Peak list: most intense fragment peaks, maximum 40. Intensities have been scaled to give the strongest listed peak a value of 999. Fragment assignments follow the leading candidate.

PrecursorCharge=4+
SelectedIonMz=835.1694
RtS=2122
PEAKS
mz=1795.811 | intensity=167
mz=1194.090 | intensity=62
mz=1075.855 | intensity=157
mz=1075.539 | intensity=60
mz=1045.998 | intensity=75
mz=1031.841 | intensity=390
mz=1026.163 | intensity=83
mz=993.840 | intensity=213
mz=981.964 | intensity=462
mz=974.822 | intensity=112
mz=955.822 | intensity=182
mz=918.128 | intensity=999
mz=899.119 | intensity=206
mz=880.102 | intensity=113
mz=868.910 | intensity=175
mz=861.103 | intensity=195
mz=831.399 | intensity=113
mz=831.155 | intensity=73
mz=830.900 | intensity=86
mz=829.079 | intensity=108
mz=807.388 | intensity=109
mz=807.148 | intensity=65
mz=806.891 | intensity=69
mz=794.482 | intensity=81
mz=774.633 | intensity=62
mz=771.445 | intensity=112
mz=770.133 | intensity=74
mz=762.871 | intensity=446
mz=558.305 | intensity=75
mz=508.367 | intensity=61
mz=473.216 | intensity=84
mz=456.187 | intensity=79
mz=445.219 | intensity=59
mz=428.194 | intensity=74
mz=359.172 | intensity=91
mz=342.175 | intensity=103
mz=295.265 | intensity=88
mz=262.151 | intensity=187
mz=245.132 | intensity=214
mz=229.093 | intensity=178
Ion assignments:
* 262.151 = y2 +SR
* 762.871 = y14(2+)
* 868.910 = y16(2+) +PD
* 981.964 = y18(2+) +PE
* 1045.998 = y19(2+) +K
* 1194.090 = y22(2+) +PAK
* 861.103 = y24(3+) +PP
* 880.102 = y25(3+) +G
* 899.119 = y26(3+) +G
* 918.128 = y27(3+) +G
* 955.822 = y28(3+) +I
* 974.822 = y29(3+) +G
* 993.840 = y30(3+) +G
* 1031.841 = y31(3+) +N
* 1075.539 = y32(3+) +M
* 806.891 = y32(4+)
* 245.132 = b2 +IM
* 359.172 = b3 +N
* 473.216 = b5 +GG
* 1026.163 = b31(3+)
* 456.187 = b5-NH3
* 445.219 = a5
* 830.900 = precursor-NH3(4+)
* 229.093 = internal NGG
* 342.175 = internal NGGI
* 807.148 = y32(4+)+i
* 831.155 = precursor-NH3(4+)+i
* 831.399 = precursor-NH3(4+)+2i
Peptide call: IMNGGIGGGPPPAKKPEPDAREEQPTGPPAESR (prob. 0.90)
Explained intensity: 82% | Order not shown by the fragments: P12-K14, P16-E17, P18-D19, A20-E31, S32-R33

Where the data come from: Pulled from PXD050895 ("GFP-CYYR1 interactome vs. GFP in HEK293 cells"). Origin (species): Homo sapiens. Experimental condition: strain: HEK293; material: cell lysate; extract: GFP-Trap affinity pull-down. Digest: trypsin. Spectra were recorded on Q Exactive HF-X using HCD fragmentation.